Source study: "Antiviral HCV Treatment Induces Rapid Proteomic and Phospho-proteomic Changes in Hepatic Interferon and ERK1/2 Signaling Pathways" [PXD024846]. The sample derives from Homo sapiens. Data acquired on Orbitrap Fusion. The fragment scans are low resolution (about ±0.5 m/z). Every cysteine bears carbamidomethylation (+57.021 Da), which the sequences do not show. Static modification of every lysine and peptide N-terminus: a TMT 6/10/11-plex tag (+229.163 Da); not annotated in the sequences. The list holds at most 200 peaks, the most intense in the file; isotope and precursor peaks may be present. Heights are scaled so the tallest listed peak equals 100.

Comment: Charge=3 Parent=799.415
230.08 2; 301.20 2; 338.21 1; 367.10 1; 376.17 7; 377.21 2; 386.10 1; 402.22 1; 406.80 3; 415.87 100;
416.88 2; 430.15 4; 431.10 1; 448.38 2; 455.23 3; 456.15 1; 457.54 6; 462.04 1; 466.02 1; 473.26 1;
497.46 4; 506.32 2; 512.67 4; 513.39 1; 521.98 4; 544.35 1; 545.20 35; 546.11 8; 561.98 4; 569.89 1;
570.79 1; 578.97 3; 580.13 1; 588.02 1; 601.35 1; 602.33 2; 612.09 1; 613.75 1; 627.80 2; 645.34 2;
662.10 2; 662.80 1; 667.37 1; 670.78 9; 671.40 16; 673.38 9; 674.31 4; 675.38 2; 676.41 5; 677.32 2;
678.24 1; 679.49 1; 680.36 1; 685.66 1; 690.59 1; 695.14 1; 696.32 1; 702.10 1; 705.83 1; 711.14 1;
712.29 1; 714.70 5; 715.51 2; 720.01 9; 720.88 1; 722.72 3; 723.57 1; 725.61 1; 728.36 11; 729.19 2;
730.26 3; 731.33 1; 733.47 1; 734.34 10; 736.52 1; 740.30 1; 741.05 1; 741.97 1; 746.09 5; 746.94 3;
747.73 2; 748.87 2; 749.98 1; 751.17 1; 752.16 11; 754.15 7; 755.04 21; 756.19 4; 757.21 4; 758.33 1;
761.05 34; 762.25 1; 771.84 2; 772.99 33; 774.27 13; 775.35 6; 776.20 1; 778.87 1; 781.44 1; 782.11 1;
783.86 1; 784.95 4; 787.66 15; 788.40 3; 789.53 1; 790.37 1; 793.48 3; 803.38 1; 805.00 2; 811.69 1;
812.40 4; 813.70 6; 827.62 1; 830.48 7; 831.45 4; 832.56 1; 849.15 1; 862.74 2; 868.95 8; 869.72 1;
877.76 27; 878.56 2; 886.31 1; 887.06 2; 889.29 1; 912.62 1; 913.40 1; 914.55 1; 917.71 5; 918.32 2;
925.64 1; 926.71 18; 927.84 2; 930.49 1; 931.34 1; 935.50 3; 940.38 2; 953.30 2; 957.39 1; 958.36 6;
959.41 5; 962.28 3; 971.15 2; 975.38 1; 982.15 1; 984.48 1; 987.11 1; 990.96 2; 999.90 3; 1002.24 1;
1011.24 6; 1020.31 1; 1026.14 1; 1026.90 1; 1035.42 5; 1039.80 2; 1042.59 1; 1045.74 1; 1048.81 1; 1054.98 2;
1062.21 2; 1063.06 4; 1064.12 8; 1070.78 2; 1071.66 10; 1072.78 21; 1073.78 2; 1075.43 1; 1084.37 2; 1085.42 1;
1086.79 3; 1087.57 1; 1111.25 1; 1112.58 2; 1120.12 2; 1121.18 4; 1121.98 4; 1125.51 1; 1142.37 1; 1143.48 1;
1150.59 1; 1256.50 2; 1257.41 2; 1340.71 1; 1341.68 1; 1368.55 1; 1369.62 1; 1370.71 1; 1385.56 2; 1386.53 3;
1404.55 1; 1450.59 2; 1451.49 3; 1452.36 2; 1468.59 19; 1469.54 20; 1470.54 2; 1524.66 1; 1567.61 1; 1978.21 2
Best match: AEDGATPSPSNET(ph)PKK
ID confidence: 99%
Modifications: phosphorylation on T13
Elemental formula: C91[13C]12H170N22[15N]3O37P
Calculated mass: 2395.2241 Da
Bonds covered: 11 of 15
Protein match: Myristoylated alanine-rich C-kinase substrate (MARCKS, P29966)
Organism: Homo sapiens
Order not fixed by the main ion series: P7-S8, P9-S10, N11-E12, P14-K15
Assignments:
376.17 → y1
830.48 → y3
415.87 → y3(2+)
506.32 → y4(2+)
627.80 → y6(2+)
720.01 → y8(2+)
926.71 → y13(2+)
301.20 → b1
430.15 → b2
545.20 → b3
602.33 → b4
673.38 → b5
774.27 → b6
958.36 → b8
457.54 → y4-H3PO4(2+)
521.98 → y5-H3PO4(2+)
578.97 → y6-H3PO4(2+)
670.78 → y8-H3PO4(2+)
877.76 → y13-H3PO4(2+)
1468.59 → b13-H3PO4
962.28 → b15-H3PO4(2+)
793.48 → parent-H2O(3+)
377.21 → y1 M+1
431.10 → b2 M+1
546.11 → b3 M+1
674.31 → b5 M+1
775.35 → b6 M+1
831.45 → y3 M+1
1469.54 → b13-H3PO4 M+1